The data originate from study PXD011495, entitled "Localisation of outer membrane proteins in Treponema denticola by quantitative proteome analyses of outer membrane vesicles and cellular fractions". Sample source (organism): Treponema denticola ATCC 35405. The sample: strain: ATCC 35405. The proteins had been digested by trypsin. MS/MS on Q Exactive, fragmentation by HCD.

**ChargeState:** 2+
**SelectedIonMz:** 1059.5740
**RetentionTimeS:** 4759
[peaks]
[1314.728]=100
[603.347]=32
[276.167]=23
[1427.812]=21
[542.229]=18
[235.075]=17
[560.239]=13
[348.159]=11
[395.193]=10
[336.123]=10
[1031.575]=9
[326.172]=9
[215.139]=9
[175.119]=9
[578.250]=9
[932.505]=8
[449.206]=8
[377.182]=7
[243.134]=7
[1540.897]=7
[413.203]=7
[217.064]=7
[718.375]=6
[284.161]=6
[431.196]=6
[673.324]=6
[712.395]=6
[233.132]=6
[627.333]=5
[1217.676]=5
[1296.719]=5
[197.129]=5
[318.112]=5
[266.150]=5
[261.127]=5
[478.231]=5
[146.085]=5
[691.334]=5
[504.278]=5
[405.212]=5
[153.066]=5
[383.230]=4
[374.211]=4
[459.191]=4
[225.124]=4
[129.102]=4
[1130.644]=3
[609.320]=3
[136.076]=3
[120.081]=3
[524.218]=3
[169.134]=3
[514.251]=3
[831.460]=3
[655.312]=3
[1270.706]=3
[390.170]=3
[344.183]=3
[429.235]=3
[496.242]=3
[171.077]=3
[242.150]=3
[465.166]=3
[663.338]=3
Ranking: {"ELTSM(ox)ILPSVVTLDVVETR": "99%"}
Mods: oxidation on M5; Chemical formula: C92H160N22O32S; Error: +2.1 ppm; Intensity explained: 79%; Source protein: Trypsin domain/PDZ domain protein (TDE_2300, Q73KB9); Protein positions: 66-84
Matched peaks: y12 = 1314.728, y5 = 603.347, y2 = 276.167, y13 = 1427.812, int(SM(ox)) = 235.075, b5-H2O = 560.239, int(SM(ox)I) = 348.159, int(TSM(ox)) = 336.123, y9 = 1031.575, b3-H2O = 326.172, a2 = 215.139, y1 = 175.119, b5 = 578.250, y8 = 932.505, int(LTSM(ox)) = 449.206, b2 = 243.134, y14 = 1540.897, b4-H2O = 413.203, int(SM(ox)-H2O) = 217.064, y6 = 718.375, int(PSV) = 284.161, b6-H2O = 673.324, int(M(ox)I-CO) = 233.132, b6-CH4SO = 627.333, y11 = 1217.676, y12-H2O = 1296.719, int(TSM(ox)-H2O) = 318.112, int(PSV-H2O) = 266.150, int(M(ox)I) = 261.127, b6 = 691.334, y4 = 504.278, y3 = 405.212, int(PSVV) = 383.230, int(M(ox)IL) = 374.211, b2-H2O = 225.124, y10 = 1130.644, b5-CH4SO = 514.251, y7 = 831.460, b3 = 344.183, int(VTLD) = 429.235, a6 = 663.338